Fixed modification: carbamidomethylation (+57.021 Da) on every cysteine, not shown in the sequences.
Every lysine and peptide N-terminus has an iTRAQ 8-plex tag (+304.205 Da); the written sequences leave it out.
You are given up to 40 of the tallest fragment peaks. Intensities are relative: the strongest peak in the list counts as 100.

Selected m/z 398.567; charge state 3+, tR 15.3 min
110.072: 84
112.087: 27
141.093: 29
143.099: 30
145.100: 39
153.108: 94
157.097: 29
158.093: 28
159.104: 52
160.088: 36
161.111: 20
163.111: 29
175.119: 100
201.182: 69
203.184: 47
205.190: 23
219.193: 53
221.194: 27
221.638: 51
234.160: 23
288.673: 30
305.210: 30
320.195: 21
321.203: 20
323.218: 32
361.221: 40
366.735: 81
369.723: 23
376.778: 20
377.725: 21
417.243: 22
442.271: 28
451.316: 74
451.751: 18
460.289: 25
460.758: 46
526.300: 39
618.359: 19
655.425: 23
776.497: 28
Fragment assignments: [(112.087, "Imm-R-NH3"), (158.093, "y(1)-NH3"), (175.119, "y(1)"), (288.673, "b(2)^2"), (305.210, "tag ion"), (361.221, "y(3)"), (417.243, "b(5)^2"), (451.751, "b(6)-H2O^2"), (460.289, "y(4)"), (460.758, "b(6)^2"), (618.359, "y(6)")]
Putative peptide: RDGTVSVR
Confidence in the match: 0.98
Modifications: only the fixed ones
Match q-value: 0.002
Protein: Putative filamin-A isoform X4 (C7M84_021889, A0A3R7Q393)

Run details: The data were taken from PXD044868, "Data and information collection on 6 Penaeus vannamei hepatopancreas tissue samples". Taxon: Penaeus vannamei. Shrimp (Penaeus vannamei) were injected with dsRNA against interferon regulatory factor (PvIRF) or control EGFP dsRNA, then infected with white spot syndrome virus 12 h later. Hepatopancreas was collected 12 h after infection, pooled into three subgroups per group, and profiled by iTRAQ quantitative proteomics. Conditions of this sample: material: hepatopancreas; treatment: white spot syndrome virus infection; time: 12 h post infection. Digestion was done with trypsin. Which instrument? Q Exactive HF.